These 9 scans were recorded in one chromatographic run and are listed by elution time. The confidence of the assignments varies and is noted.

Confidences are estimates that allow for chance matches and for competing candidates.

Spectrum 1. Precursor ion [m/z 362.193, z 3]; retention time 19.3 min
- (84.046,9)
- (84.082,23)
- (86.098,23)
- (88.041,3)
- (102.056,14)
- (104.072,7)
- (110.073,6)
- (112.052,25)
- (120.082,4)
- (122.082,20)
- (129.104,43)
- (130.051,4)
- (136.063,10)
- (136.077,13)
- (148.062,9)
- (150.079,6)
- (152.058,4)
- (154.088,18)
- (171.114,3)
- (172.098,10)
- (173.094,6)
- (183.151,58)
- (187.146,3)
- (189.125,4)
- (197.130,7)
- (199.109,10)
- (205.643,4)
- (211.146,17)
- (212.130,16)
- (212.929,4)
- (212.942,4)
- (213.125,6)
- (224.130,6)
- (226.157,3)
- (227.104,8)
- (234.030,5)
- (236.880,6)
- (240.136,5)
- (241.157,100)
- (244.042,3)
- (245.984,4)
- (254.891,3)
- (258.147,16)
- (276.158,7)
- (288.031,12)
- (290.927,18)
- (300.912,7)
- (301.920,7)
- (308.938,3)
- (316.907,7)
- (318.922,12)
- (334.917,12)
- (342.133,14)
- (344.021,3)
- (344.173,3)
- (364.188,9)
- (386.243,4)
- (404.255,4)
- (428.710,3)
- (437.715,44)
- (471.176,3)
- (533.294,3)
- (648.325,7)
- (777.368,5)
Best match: PIPEDEKKE (prob. 99%)
Formula: C47H77N11O18
Backbone bonds with an ion: 7 of 8
Peaks accounted for:
- (84.046,9) <E-H2O immonium>
- (84.082,23) <K-NH3 immonium>
- (86.098,23) <L/I immonium>
- (88.041,3) <D immonium>
- (102.056,14) <E immonium>
- (104.072,7) <n/a>
- (110.073,6) <n/a>
- (112.052,25) <n/a>
- (120.082,4) <n/a>
- (122.082,20) <n/a>
- (129.104,43) <n/a>
- (130.051,4) <y1-H2O>
- (136.063,10) <n/a>
- (136.077,13) <n/a>
- (148.062,9) <y1>
- (150.079,6) <n/a>
- (152.058,4) <n/a>
- (154.088,18) <n/a>
- (171.114,3) <n/a>
- (172.098,10) <n/a>
- (173.094,6) <n/a>
- (183.151,58) <a2>
- (187.146,3) <n/a>
- (189.125,4) <n/a>
- (197.130,7) <n/a>
- (199.109,10) <n/a>
- (205.643,4) <n/a>
- (211.146,17) <b2>
- (212.130,16) <n/a>
- (212.929,4) <n/a>
- (212.942,4) <n/a>
- (213.125,6) <n/a>
- (224.130,6) <n/a>
- (226.157,3) <n/a>
- (227.104,8) <n/a>
- (234.030,5) <n/a>
- (236.880,6) <n/a>
- (240.136,5) <n/a>
- (241.157,100) <n/a>
- (244.042,3) <n/a>
- (245.984,4) <n/a>
- (254.891,3) <n/a>
- (258.147,16) <y2-H2O>
- (276.158,7) <y2>
- (288.031,12) <n/a>
- (290.927,18) <n/a>
- (300.912,7) <n/a>
- (301.920,7) <n/a>
- (308.938,3) <n/a>
- (316.907,7) <n/a>
- (318.922,12) <n/a>
- (334.917,12) <n/a>
- (342.133,14) <int. PED>
- (344.021,3) <n/a>
- (344.173,3) <n/a>
- (364.188,9) <n/a>
- (386.243,4) <y3-H2O>
- (404.255,4) <y3>
- (428.710,3) <y7-H2O 2+>
- (437.715,44) <y7 2+>
- (471.176,3) <int. PEDE>
- (533.294,3) <y4>
- (648.325,7) <y5>
- (777.368,5) <y6>

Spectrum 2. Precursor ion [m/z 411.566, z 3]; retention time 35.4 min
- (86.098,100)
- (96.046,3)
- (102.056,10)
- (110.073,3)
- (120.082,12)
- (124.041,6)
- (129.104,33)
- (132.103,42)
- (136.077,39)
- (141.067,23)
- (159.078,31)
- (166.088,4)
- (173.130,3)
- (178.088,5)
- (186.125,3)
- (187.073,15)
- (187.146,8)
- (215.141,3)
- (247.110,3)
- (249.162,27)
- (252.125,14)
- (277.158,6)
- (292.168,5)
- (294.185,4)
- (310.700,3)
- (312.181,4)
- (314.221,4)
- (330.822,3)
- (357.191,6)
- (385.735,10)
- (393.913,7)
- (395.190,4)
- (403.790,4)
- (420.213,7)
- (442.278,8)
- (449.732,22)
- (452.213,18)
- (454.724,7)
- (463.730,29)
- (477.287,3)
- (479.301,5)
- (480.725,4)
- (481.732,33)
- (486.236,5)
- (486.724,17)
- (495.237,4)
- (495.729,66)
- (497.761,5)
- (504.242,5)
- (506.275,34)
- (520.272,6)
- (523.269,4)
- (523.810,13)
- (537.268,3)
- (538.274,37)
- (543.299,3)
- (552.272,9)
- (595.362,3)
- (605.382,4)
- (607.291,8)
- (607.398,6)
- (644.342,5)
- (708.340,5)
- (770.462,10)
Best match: GEYIYKGKKF (prob. 99%)
Formula: C60H89N13O15
Backbone bonds with an ion: 7 of 9
Peaks accounted for:
- (86.098,100) <L/I immonium>
- (96.046,3) <n/a>
- (102.056,10) <E immonium>
- (110.073,3) <n/a>
- (120.082,12) <F immonium>
- (124.041,6) <n/a>
- (129.104,33) <n/a>
- (132.103,42) <n/a>
- (136.077,39) <Y immonium>
- (141.067,23) <n/a>
- (159.078,31) <a2>
- (166.088,4) <y1>
- (173.130,3) <n/a>
- (178.088,5) <n/a>
- (186.125,3) <n/a>
- (187.073,15) <b2>
- (187.146,8) <n/a>
- (215.141,3) <n/a>
- (247.110,3) <n/a>
- (249.162,27) <n/a>
- (252.125,14) <n/a>
- (277.158,6) <y2-NH3>
- (292.168,5) <n/a>
- (294.185,4) <y2>
- (310.700,3) <n/a>
- (312.181,4) <n/a>
- (314.221,4) <int. KGK>
- (330.822,3) <n/a>
- (357.191,6) <n/a>
- (385.735,10) <y6 2+>
- (393.913,7) <n/a>
- (395.190,4) <n/a>
- (403.790,4) <n/a>
- (420.213,7) <n/a>
- (442.278,8) <y7 2+>
- (449.732,22) <n/a>
- (452.213,18) <n/a>
- (454.724,7) <n/a>
- (463.730,29) <n/a>
- (477.287,3) <int. YKGK>
- (479.301,5) <y4>
- (480.725,4) <n/a>
- (481.732,33) <n/a>
- (486.236,5) <n/a>
- (486.724,17) <n/a>
- (495.237,4) <n/a>
- (495.729,66) <n/a>
- (497.761,5) <n/a>
- (504.242,5) <n/a>
- (506.275,34) <n/a>
- (520.272,6) <n/a>
- (523.269,4) <n/a>
- (523.810,13) <y8 2+>
- (537.268,3) <n/a>
- (538.274,37) <n/a>
- (543.299,3) <n/a>
- (552.272,9) <n/a>
- (595.362,3) <n/a>
- (605.382,4) <n/a>
- (607.291,8) <n/a>
- (607.398,6) <y5>
- (644.342,5) <n/a>
- (708.340,5) <n/a>
- (770.462,10) <y6>

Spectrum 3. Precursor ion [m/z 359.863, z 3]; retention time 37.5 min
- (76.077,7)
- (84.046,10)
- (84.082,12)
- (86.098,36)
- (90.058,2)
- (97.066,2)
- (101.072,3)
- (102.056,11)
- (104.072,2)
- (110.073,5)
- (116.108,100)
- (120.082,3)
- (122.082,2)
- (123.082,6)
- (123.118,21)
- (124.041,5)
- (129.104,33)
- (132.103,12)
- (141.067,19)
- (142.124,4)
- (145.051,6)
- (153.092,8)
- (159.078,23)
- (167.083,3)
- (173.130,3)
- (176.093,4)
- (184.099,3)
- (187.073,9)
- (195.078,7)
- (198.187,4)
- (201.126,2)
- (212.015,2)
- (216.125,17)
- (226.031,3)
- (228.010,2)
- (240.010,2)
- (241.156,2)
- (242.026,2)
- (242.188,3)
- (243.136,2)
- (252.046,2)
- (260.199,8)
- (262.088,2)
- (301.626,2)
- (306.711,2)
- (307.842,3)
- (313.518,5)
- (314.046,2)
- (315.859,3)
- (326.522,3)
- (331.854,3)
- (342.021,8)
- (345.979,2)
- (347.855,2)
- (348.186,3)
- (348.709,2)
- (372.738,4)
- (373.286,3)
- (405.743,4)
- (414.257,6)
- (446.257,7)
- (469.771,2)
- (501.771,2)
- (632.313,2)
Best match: GEM(+15.99)NEKIKL (prob. 99%)
Formula: C45H80N12O16S
Backbone bonds with an ion: 5 of 8
Peaks accounted for:
- (76.077,7) <n/a>
- (84.046,10) <E-H2O immonium>
- (84.082,12) <K-NH3 immonium>
- (86.098,36) <L/I immonium>
- (90.058,2) <n/a>
- (97.066,2) <n/a>
- (101.072,3) <n/a>
- (102.056,11) <E immonium>
- (104.072,2) <n/a>
- (110.073,5) <n/a>
- (116.108,100) <n/a>
- (120.082,3) <n/a>
- (122.082,2) <n/a>
- (123.082,6) <n/a>
- (123.118,21) <n/a>
- (124.041,5) <n/a>
- (129.104,33) <n/a>
- (132.103,12) <y1>
- (141.067,19) <n/a>
- (142.124,4) <n/a>
- (145.051,6) <n/a>
- (153.092,8) <n/a>
- (159.078,23) <a2>
- (167.083,3) <n/a>
- (173.130,3) <n/a>
- (176.093,4) <n/a>
- (184.099,3) <n/a>
- (187.073,9) <b2>
- (195.078,7) <n/a>
- (198.187,4) <n/a>
- (201.126,2) <n/a>
- (212.015,2) <n/a>
- (216.125,17) <n/a>
- (226.031,3) <n/a>
- (228.010,2) <n/a>
- (240.010,2) <n/a>
- (241.156,2) <n/a>
- (242.026,2) <n/a>
- (242.188,3) <y2-H2O>
- (243.136,2) <n/a>
- (252.046,2) <n/a>
- (260.199,8) <y2>
- (262.088,2) <n/a>
- (301.626,2) <n/a>
- (306.711,2) <y5-H2O 2+>
- (307.842,3) <n/a>
- (313.518,5) <n/a>
- (314.046,2) <n/a>
- (315.859,3) <n/a>
- (326.522,3) <n/a>
- (331.854,3) <n/a>
- (342.021,8) <n/a>
- (345.979,2) <n/a>
- (347.855,2) <n/a>
- (348.186,3) <n/a>
- (348.709,2) <n/a>
- (372.738,4) <y6 2+>
- (373.286,3) <y3>
- (405.743,4) <n/a>
- (414.257,6) <y7-CH4SO 2+>
- (446.257,7) <y7 2+>
- (469.771,2) <n/a>
- (501.771,2) <y8-H2O 2+>
- (632.313,2) <n/a>

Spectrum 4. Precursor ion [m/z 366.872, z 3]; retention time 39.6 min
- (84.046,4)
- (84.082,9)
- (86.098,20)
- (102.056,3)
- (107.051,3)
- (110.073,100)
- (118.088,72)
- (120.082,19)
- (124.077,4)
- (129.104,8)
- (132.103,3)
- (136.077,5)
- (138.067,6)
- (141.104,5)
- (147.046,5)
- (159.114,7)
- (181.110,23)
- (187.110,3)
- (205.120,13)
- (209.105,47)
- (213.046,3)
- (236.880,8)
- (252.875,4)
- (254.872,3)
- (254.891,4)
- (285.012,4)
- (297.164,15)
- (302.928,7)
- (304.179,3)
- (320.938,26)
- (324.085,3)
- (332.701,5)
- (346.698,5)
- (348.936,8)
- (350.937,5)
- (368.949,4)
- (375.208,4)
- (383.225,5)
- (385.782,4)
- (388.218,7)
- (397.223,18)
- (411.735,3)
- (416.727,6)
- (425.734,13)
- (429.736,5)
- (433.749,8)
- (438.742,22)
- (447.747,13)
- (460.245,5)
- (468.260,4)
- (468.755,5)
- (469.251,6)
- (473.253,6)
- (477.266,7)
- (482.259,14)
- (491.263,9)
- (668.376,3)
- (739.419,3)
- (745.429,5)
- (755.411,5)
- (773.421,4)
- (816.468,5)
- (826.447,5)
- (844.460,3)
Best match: HAIDRVTTSV (prob. 99%)
Formula: C46H79N15O16
Backbone bonds with an ion: 6 of 9
Peaks accounted for:
- (84.046,4) <n/a>
- (84.082,9) <n/a>
- (86.098,20) <L/I immonium>
- (102.056,3) <n/a>
- (107.051,3) <n/a>
- (110.073,100) <H immonium>
- (118.088,72) <y1>
- (120.082,19) <n/a>
- (124.077,4) <n/a>
- (129.104,8) <n/a>
- (132.103,3) <n/a>
- (136.077,5) <n/a>
- (138.067,6) <n/a>
- (141.104,5) <n/a>
- (147.046,5) <n/a>
- (159.114,7) <n/a>
- (181.110,23) <a2>
- (187.110,3) <y2-H2O>
- (205.120,13) <y2>
- (209.105,47) <b2>
- (213.046,3) <n/a>
- (236.880,8) <n/a>
- (252.875,4) <n/a>
- (254.872,3) <n/a>
- (254.891,4) <n/a>
- (285.012,4) <n/a>
- (297.164,15) <b5 2+>
- (302.928,7) <n/a>
- (304.179,3) <b3-H2O>
- (320.938,26) <n/a>
- (324.085,3) <n/a>
- (332.701,5) <n/a>
- (346.698,5) <b6 2+>
- (348.936,8) <n/a>
- (350.937,5) <n/a>
- (368.949,4) <n/a>
- (375.208,4) <n/a>
- (383.225,5) <n/a>
- (385.782,4) <n/a>
- (388.218,7) <b7-H2O 2+>
- (397.223,18) <b7 2+>
- (411.735,3) <n/a>
- (416.727,6) <n/a>
- (425.734,13) <n/a>
- (429.736,5) <n/a>
- (433.749,8) <n/a>
- (438.742,22) <b8-H2O 2+>
- (447.747,13) <b8 2+>
- (460.245,5) <n/a>
- (468.260,4) <n/a>
- (468.755,5) <n/a>
- (469.251,6) <n/a>
- (473.253,6) <n/a>
- (477.266,7) <n/a>
- (482.259,14) <b9-H2O 2+>
- (491.263,9) <b9 2+>
- (668.376,3) <n/a>
- (739.419,3) <n/a>
- (745.429,5) <n/a>
- (755.411,5) <n/a>
- (773.421,4) <n/a>
- (816.468,5) <n/a>
- (826.447,5) <n/a>
- (844.460,3) <n/a>

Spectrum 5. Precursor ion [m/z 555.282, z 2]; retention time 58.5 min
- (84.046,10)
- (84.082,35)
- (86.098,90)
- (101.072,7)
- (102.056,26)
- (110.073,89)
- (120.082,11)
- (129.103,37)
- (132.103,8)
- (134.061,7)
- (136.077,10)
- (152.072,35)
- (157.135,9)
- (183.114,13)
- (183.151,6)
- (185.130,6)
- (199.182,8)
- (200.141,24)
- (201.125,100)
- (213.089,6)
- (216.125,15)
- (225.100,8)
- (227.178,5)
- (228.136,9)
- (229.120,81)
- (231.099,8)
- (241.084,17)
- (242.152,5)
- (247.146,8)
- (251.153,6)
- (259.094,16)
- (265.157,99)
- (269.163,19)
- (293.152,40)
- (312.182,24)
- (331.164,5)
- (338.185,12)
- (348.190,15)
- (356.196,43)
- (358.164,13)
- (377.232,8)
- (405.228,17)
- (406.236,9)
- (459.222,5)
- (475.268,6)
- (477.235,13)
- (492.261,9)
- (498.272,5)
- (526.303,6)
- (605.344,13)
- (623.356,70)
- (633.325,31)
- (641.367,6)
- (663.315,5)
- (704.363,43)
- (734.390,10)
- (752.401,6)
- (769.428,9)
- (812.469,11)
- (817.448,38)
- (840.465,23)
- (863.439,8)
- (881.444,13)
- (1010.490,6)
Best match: VEEEPGIHSL (prob. 99%)
Formula: C48H76N12O18
Backbone bonds with an ion: 7 of 9
Peaks accounted for:
- (84.046,10) <E-H2O immonium>
- (84.082,35) <n/a>
- (86.098,90) <L/I immonium>
- (101.072,7) <n/a>
- (102.056,26) <E immonium>
- (110.073,89) <H immonium>
- (120.082,11) <n/a>
- (129.103,37) <n/a>
- (132.103,8) <y1>
- (134.061,7) <n/a>
- (136.077,10) <n/a>
- (152.072,35) <n/a>
- (157.135,9) <n/a>
- (183.114,13) <n/a>
- (183.151,6) <n/a>
- (185.130,6) <n/a>
- (199.182,8) <n/a>
- (200.141,24) <n/a>
- (201.125,100) <a2>
- (213.089,6) <n/a>
- (216.125,15) <n/a>
- (225.100,8) <int. HS>
- (227.178,5) <n/a>
- (228.136,9) <n/a>
- (229.120,81) <b2>
- (231.099,8) <int. EE-CO>
- (241.084,17) <int. EE-H2O>
- (242.152,5) <n/a>
- (247.146,8) <n/a>
- (251.153,6) <int. IH>
- (259.094,16) <int. EE>
- (265.157,99) <n/a>
- (269.163,19) <n/a>
- (293.152,40) <n/a>
- (312.182,24) <y6 2+>
- (331.164,5) <n/a>
- (338.185,12) <y3-H2O>
- (348.190,15) <n/a>
- (356.196,43) <y3>
- (358.164,13) <b3>
- (377.232,8) <n/a>
- (405.228,17) <int. PGIH>
- (406.236,9) <int. PGIH iso1>
- (459.222,5) <n/a>
- (475.268,6) <n/a>
- (477.235,13) <n/a>
- (492.261,9) <int. PGIHS>
- (498.272,5) <n/a>
- (526.303,6) <y5>
- (605.344,13) <y6-H2O>
- (623.356,70) <y6>
- (633.325,31) <n/a>
- (641.367,6) <n/a>
- (663.315,5) <n/a>
- (704.363,43) <n/a>
- (734.390,10) <y7-H2O>
- (752.401,6) <y7>
- (769.428,9) <n/a>
- (812.469,11) <n/a>
- (817.448,38) <n/a>
- (840.465,23) <n/a>
- (863.439,8) <y8-H2O>
- (881.444,13) <y8>
- (1010.490,6) <y9>

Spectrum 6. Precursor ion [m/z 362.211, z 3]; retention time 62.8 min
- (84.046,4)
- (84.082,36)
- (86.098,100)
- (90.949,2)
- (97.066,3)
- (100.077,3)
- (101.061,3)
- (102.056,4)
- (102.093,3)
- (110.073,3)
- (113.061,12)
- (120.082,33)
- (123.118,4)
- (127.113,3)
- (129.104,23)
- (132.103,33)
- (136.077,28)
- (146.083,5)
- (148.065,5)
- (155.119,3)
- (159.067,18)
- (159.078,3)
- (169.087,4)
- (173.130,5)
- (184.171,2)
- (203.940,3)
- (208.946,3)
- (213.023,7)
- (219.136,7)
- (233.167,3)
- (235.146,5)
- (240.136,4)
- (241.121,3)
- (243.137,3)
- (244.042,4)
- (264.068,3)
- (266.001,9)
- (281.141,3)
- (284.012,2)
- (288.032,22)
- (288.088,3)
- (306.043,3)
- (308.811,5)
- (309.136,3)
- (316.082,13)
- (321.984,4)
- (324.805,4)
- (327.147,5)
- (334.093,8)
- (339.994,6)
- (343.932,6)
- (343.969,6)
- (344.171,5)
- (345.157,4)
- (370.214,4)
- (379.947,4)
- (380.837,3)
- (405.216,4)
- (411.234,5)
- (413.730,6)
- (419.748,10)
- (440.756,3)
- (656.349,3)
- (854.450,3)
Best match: KEFKAYVSL (prob. 90%)
Formula: C52H81N11O14
Backbone bonds with an ion: 3 of 8
Peaks accounted for:
- (84.046,4) <E-H2O immonium>
- (84.082,36) <K-NH3 immonium>
- (86.098,100) <L/I immonium>
- (90.949,2) <n/a>
- (97.066,3) <n/a>
- (100.077,3) <n/a>
- (101.061,3) <n/a>
- (102.056,4) <E immonium>
- (102.093,3) <n/a>
- (110.073,3) <n/a>
- (113.061,12) <n/a>
- (120.082,33) <F immonium>
- (123.118,4) <n/a>
- (127.113,3) <n/a>
- (129.104,23) <n/a>
- (132.103,33) <y1>
- (136.077,28) <Y immonium>
- (146.083,5) <n/a>
- (148.065,5) <n/a>
- (155.119,3) <n/a>
- (159.067,18) <n/a>
- (159.078,3) <n/a>
- (169.087,4) <n/a>
- (173.130,5) <n/a>
- (184.171,2) <n/a>
- (203.940,3) <n/a>
- (208.946,3) <n/a>
- (213.023,7) <n/a>
- (219.136,7) <y2>
- (233.167,3) <n/a>
- (235.146,5) <n/a>
- (240.136,4) <b2-H2O>
- (241.121,3) <b2-NH3>
- (243.137,3) <n/a>
- (244.042,4) <n/a>
- (264.068,3) <n/a>
- (266.001,9) <n/a>
- (281.141,3) <n/a>
- (284.012,2) <n/a>
- (288.032,22) <n/a>
- (288.088,3) <n/a>
- (306.043,3) <n/a>
- (308.811,5) <n/a>
- (309.136,3) <n/a>
- (316.082,13) <n/a>
- (321.984,4) <n/a>
- (324.805,4) <n/a>
- (327.147,5) <n/a>
- (334.093,8) <n/a>
- (339.994,6) <n/a>
- (343.932,6) <n/a>
- (343.969,6) <n/a>
- (344.171,5) <n/a>
- (345.157,4) <n/a>
- (370.214,4) <n/a>
- (379.947,4) <n/a>
- (380.837,3) <n/a>
- (405.216,4) <b3>
- (411.234,5) <n/a>
- (413.730,6) <n/a>
- (419.748,10) <n/a>
- (440.756,3) <n/a>
- (656.349,3) <n/a>
- (854.450,3) <n/a>

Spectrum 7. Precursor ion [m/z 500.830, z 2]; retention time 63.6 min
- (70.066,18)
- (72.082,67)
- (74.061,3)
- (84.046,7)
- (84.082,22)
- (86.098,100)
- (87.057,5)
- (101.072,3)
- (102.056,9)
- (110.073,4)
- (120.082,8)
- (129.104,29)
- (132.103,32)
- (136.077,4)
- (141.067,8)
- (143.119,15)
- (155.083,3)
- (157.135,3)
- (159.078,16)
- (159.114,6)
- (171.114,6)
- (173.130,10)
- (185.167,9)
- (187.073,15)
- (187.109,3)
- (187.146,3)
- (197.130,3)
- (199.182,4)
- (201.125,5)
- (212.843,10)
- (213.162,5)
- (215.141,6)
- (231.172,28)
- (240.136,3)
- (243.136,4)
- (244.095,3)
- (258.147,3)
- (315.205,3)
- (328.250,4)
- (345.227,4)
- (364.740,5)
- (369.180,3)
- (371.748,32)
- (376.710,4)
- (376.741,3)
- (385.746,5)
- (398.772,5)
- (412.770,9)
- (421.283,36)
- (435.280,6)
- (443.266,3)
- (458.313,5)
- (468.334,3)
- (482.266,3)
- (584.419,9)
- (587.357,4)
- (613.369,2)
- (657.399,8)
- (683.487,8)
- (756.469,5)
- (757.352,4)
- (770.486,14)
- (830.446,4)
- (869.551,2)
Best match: GEKKTLIVL (prob. 75%) / TLKNSLIVI (prob. 25%)
The evidence is split between these peptides.
Peaks accounted for for the leading candidate:
- (70.066,18) <n/a>
- (72.082,67) <V immonium>
- (74.061,3) <T immonium>
- (84.046,7) <E-H2O immonium>
- (84.082,22) <K-NH3 immonium>
- (86.098,100) <L/I immonium>
- (87.057,5) <n/a>
- (101.072,3) <n/a>
- (102.056,9) <E immonium>
- (110.073,4) <n/a>
- (120.082,8) <n/a>
- (129.104,29) <n/a>
- (132.103,32) <y1>
- (136.077,4) <n/a>
- (141.067,8) <n/a>
- (143.119,15) <n/a>
- (155.083,3) <n/a>
- (157.135,3) <n/a>
- (159.078,16) <a2>
- (159.114,6) <n/a>
- (171.114,6) <n/a>
- (173.130,10) <n/a>
- (185.167,9) <n/a>
- (187.073,15) <b2>
- (187.109,3) <n/a>
- (187.146,3) <int. TL-CO>
- (197.130,3) <int. TL-H2O>
- (199.182,4) <n/a>
- (201.125,5) <n/a>
- (212.843,10) <n/a>
- (213.162,5) <y2-H2O>
- (215.141,6) <int. TL>
- (231.172,28) <y2>
- (240.136,3) <int. EK-H2O>
- (243.136,4) <n/a>
- (244.095,3) <n/a>
- (258.147,3) <int. EK>
- (315.205,3) <n/a>
- (328.250,4) <n/a>
- (345.227,4) <n/a>
- (364.740,5) <n/a>
- (369.180,3) <n/a>
- (371.748,32) <n/a>
- (376.710,4) <n/a>
- (376.741,3) <b7-H2O 2+>
- (385.746,5) <b7 2+>
- (398.772,5) <n/a>
- (412.770,9) <n/a>
- (421.283,36) <n/a>
- (435.280,6) <b8 2+>
- (443.266,3) <b4>
- (458.313,5) <n/a>
- (468.334,3) <n/a>
- (482.266,3) <n/a>
- (584.419,9) <n/a>
- (587.357,4) <n/a>
- (613.369,2) <n/a>
- (657.399,8) <b6>
- (683.487,8) <n/a>
- (756.469,5) <n/a>
- (757.352,4) <n/a>
- (770.486,14) <b7>
- (830.446,4) <n/a>
- (869.551,2) <b8>

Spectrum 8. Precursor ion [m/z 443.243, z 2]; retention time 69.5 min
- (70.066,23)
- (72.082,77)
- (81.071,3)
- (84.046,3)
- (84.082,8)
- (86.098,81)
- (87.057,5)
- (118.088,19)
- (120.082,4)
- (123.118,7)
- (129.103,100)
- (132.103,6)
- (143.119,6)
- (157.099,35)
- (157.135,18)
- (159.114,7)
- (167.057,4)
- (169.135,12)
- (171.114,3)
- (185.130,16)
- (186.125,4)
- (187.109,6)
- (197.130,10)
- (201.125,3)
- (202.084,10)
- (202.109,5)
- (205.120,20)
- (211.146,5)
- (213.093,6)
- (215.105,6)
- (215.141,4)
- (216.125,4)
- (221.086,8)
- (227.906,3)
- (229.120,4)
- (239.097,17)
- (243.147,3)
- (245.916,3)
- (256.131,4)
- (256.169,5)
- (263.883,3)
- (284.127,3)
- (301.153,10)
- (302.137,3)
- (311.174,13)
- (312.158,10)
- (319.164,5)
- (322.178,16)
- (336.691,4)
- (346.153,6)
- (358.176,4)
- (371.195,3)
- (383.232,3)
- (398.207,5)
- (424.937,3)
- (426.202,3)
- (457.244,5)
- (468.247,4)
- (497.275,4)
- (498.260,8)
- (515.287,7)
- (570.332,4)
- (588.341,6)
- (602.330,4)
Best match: GVVDPVNSV (prob. 99%)
Formula: C38H64N10O14
Backbone bonds with an ion: 7 of 8
Peaks accounted for:
- (70.066,23) <P immonium>
- (72.082,77) <V immonium>
- (81.071,3) <n/a>
- (84.046,3) <n/a>
- (84.082,8) <n/a>
- (86.098,81) <n/a>
- (87.057,5) <N immonium>
- (118.088,19) <y1>
- (120.082,4) <n/a>
- (123.118,7) <n/a>
- (129.103,100) <a2>
- (132.103,6) <n/a>
- (143.119,6) <n/a>
- (157.099,35) <b2>
- (157.135,18) <n/a>
- (159.114,7) <n/a>
- (167.057,4) <n/a>
- (169.135,12) <int. PV-CO>
- (171.114,3) <n/a>
- (185.130,16) <n/a>
- (186.125,4) <n/a>
- (187.109,6) <y2-H2O>
- (197.130,10) <int. PV>
- (201.125,3) <n/a>
- (202.084,10) <int. NS>
- (202.109,5) <n/a>
- (205.120,20) <y2>
- (211.146,5) <n/a>
- (213.093,6) <int. DP>
- (215.105,6) <int. VD>
- (215.141,4) <n/a>
- (216.125,4) <n/a>
- (221.086,8) <n/a>
- (227.906,3) <n/a>
- (229.120,4) <n/a>
- (239.097,17) <n/a>
- (243.147,3) <n/a>
- (245.916,3) <n/a>
- (256.131,4) <n/a>
- (256.169,5) <b3>
- (263.883,3) <n/a>
- (284.127,3) <n/a>
- (301.153,10) <y3-H2O>
- (302.137,3) <y3-NH3>
- (311.174,13) <int. PVN>
- (312.158,10) <int. VDP>
- (319.164,5) <y3>
- (322.178,16) <n/a>
- (336.691,4) <n/a>
- (346.153,6) <n/a>
- (358.176,4) <n/a>
- (371.195,3) <b4>
- (383.232,3) <n/a>
- (398.207,5) <int. PVNS>
- (424.937,3) <n/a>
- (426.202,3) <int. DPVN>
- (457.244,5) <n/a>
- (468.247,4) <b5>
- (497.275,4) <y5-H2O>
- (498.260,8) <y5-NH3>
- (515.287,7) <y5>
- (570.332,4) <n/a>
- (588.341,6) <n/a>
- (602.330,4) <n/a>

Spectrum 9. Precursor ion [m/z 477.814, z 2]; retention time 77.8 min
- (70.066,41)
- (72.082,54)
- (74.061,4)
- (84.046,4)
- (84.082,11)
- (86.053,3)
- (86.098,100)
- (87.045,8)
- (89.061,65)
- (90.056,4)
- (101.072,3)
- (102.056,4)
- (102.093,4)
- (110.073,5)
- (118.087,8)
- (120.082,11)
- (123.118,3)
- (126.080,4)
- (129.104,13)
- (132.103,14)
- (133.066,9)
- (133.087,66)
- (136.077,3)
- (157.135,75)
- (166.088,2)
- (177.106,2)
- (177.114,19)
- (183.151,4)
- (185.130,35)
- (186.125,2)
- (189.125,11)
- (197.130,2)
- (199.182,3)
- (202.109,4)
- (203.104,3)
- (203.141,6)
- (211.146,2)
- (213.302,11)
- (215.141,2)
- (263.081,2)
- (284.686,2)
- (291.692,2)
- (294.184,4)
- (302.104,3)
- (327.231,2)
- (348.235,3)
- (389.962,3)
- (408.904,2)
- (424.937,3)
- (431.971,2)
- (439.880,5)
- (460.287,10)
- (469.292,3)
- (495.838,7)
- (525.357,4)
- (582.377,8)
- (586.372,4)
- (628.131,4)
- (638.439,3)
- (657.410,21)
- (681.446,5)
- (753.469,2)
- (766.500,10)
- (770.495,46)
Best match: ALLARLQVA (prob. 99%)
Formula: C43H79N13O11
Backbone bonds with an ion: 7 of 8
Peaks accounted for:
- (70.066,41) <n/a>
- (72.082,54) <V immonium>
- (74.061,4) <n/a>
- (84.046,4) <Q-NH3 immonium>
- (84.082,11) <n/a>
- (86.053,3) <n/a>
- (86.098,100) <L/I immonium>
- (87.045,8) <n/a>
- (89.061,65) <n/a>
- (90.056,4) <y1>
- (101.072,3) <Q immonium>
- (102.056,4) <n/a>
- (102.093,4) <n/a>
- (110.073,5) <n/a>
- (118.087,8) <n/a>
- (120.082,11) <n/a>
- (123.118,3) <n/a>
- (126.080,4) <n/a>
- (129.104,13) <n/a>
- (132.103,14) <n/a>
- (133.066,9) <n/a>
- (133.087,66) <n/a>
- (136.077,3) <n/a>
- (157.135,75) <a2>
- (166.088,2) <n/a>
- (177.106,2) <n/a>
- (177.114,19) <n/a>
- (183.151,4) <n/a>
- (185.130,35) <b2>
- (186.125,2) <n/a>
- (189.125,11) <y2>
- (197.130,2) <n/a>
- (199.182,3) <n/a>
- (202.109,4) <n/a>
- (203.104,3) <n/a>
- (203.141,6) <n/a>
- (211.146,2) <n/a>
- (213.302,11) <n/a>
- (215.141,2) <n/a>
- (263.081,2) <n/a>
- (284.686,2) <n/a>
- (291.692,2) <n/a>
- (294.184,4) <n/a>
- (302.104,3) <n/a>
- (327.231,2) <n/a>
- (348.235,3) <n/a>
- (389.962,3) <n/a>
- (408.904,2) <n/a>
- (424.937,3) <n/a>
- (431.971,2) <n/a>
- (439.880,5) <n/a>
- (460.287,10) <n/a>
- (469.292,3) <int. ARLQ>
- (495.838,7) <n/a>
- (525.357,4) <b5>
- (582.377,8) <n/a>
- (586.372,4) <y5>
- (628.131,4) <n/a>
- (638.439,3) <b6>
- (657.410,21) <y6>
- (681.446,5) <n/a>
- (753.469,2) <y7-NH3>
- (766.500,10) <b7>
- (770.495,46) <y7>

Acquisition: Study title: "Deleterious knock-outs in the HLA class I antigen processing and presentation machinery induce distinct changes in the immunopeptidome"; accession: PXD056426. Species: Homo sapiens. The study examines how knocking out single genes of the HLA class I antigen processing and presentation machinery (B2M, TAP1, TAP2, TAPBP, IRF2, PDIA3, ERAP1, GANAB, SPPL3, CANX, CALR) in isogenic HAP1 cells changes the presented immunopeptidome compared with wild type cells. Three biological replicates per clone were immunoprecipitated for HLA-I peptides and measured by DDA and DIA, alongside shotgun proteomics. Recorded for this sample: strain: HAP1; material: cultured cells; extract: HLA class I immunopeptides (W6/32 immunoprecipitation). No protease step here; the peptides were measured undigested. Fragment spectra were generated by HCD and measured on Q Exactive HF.